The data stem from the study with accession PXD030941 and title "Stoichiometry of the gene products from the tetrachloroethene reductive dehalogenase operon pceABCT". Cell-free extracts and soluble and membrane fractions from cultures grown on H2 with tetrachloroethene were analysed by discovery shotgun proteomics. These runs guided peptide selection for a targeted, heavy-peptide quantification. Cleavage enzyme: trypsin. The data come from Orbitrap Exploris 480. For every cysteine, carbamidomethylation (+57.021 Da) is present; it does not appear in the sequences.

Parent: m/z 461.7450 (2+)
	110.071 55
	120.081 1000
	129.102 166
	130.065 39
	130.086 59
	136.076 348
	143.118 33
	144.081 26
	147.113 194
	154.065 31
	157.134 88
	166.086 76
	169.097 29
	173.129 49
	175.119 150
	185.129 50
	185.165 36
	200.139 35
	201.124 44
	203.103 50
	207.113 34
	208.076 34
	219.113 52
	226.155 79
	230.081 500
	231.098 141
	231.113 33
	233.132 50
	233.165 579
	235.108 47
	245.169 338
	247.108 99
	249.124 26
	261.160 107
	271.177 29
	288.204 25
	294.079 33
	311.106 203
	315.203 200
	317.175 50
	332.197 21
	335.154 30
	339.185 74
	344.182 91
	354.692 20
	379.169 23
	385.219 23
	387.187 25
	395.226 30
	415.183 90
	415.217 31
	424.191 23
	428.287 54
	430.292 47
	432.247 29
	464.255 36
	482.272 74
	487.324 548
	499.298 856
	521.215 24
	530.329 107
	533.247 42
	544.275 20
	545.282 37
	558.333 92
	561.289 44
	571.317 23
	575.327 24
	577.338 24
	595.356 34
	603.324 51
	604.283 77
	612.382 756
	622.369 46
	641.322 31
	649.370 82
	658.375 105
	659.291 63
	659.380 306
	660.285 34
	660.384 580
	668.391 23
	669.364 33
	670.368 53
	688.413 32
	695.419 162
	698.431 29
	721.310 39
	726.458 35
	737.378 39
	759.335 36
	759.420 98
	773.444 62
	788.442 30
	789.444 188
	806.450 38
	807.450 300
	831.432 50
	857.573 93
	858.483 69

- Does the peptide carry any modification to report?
  Yes, the peptide bears oxidation on M2.

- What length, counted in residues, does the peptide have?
  7 amino acid residues.

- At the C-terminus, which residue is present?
  Arginine (R)

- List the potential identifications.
  YM[+15.9949]IPNIR (prob. 0.99)

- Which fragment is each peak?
  * 175.119 = y1
* 288.204 = y2
* 499.298 = y4
* 612.382 = y5
* 759.420 = y6
* 311.106 = b2
* 424.191 = b3
* 271.177 = y2-NH3
* 385.219 = y3-NH3
* 482.272 = y4-NH3
* 595.356 = y5-NH3
* 695.419 = y6-CH4SO
* 247.108 = b2-CH4SO
* 136.076 = imm(Y)

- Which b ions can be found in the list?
  b2 and b3.

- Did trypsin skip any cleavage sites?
  No site was missed.